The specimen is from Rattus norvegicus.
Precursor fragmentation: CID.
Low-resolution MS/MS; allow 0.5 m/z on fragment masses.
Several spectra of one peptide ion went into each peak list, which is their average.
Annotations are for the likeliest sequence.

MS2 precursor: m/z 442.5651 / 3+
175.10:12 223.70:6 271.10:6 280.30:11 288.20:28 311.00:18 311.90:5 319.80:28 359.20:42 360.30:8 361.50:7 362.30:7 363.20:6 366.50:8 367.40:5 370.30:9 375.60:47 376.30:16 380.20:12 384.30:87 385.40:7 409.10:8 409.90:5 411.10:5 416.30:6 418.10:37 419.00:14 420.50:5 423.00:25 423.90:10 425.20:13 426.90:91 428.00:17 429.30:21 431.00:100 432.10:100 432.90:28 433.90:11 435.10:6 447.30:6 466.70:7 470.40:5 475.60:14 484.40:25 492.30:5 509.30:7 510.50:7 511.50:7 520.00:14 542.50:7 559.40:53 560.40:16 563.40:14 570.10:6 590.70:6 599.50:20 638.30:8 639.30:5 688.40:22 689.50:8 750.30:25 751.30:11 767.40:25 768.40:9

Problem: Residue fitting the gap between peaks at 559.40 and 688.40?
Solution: Taking the difference yields 129.00, in agreement with glutamate (E), residue mass 129.04.

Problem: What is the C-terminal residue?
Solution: That is arginine (R).

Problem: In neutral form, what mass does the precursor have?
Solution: Computed: 1324.673 Da. Method: (m/z − 1.00728) × 3.

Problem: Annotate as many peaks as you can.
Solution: 384.30 b6 2+, 559.40 y5, 359.20 y3, 288.20 y2, 319.80 b5 2+, 484.40 b8 2+, 767.40 b6, 688.40 y6, 599.50 y10 2+, 560.40 y5 13C, 520.00 b9 2+, 175.10 y1, 380.20 b3, 280.30 y5 2+, 768.40 b6 13C, 360.30 y3 13C, 409.10 y7 2+, 638.30 b5, 689.50 y6 13C, 509.30 b4, 223.70 y4 2+, 492.30 b4-NH3

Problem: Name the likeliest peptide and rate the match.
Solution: KNHEEEISALR
Assignment confidence: firm
Could also be: none close

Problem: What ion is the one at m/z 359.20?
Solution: What appears at m/z 359.20 is y3, namely the last 3 residues (ALR), charge 1+.